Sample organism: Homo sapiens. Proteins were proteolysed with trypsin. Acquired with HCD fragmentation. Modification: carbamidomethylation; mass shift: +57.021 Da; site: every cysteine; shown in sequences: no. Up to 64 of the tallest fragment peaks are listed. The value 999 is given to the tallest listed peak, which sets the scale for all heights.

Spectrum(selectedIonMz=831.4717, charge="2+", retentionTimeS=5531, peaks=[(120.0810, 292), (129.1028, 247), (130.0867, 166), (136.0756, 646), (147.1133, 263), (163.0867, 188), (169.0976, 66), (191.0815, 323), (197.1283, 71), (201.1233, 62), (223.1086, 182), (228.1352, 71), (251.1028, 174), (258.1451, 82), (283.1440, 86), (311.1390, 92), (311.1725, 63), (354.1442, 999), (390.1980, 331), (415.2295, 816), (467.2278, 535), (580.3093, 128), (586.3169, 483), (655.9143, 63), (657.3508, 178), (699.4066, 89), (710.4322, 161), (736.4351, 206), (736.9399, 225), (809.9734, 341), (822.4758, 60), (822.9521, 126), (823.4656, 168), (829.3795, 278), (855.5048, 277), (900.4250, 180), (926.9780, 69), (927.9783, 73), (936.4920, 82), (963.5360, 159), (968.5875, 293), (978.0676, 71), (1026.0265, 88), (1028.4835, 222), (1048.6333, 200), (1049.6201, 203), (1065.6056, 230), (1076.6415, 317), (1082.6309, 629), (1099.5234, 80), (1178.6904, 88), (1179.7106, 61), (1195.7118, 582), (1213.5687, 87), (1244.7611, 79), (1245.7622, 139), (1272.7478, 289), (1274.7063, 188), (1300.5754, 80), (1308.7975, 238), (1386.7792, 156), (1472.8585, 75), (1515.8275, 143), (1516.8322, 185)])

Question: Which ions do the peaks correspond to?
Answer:
| m/z | ion |
|---|---|
| 147.1133 | y1 +K |
| 390.1980 | y3 +NE |
| 586.3169 | y5 +PV |
| 699.4066 | y6 +L |
| 855.5048 | y7 +R |
| 968.5875 | y8 +I |
| 1082.6309 | y9 +N |
| 1195.7118 | y10 +L |
| 1308.7975 | y11 +L |
| 736.4351 | y12^2 +Y |
| 191.0815 | b1 +[+43.0058]-F |
| 354.1442 | b2 +Y |
| 467.2278 | b3 +L |
| 580.3093 | b4 +L |
| 963.5360 | b7 +NIR |
| 1272.7478 | b10 +LPV |
| 1386.7792 | b11 +N |
| 1515.8275 | b12 +E |
| 129.1028 | y1-H2O |
| 130.0867 | y1-NH3 |
| 258.1451 | y2-H2O |
| 1065.6056 | y9-NH3 |
| 1178.6904 | y10-NH3 |
| 163.0867 | a1 |
| 822.9521 | precursor-NH3^2 |
| 197.1283 | internal PV |
| 228.1352 | internal LN |
| 311.1725 | internal PVN |
| 120.0810 | Imm-F |
| 136.0756 | Imm-Y |
| 736.9399 | y12^2 iso1 |
| 1516.8322 | b12 iso1 |

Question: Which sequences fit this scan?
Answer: [+43.0058]-FYLLNIRLPVNEK
Certainty: firm, 99%
Alternatives: nothing close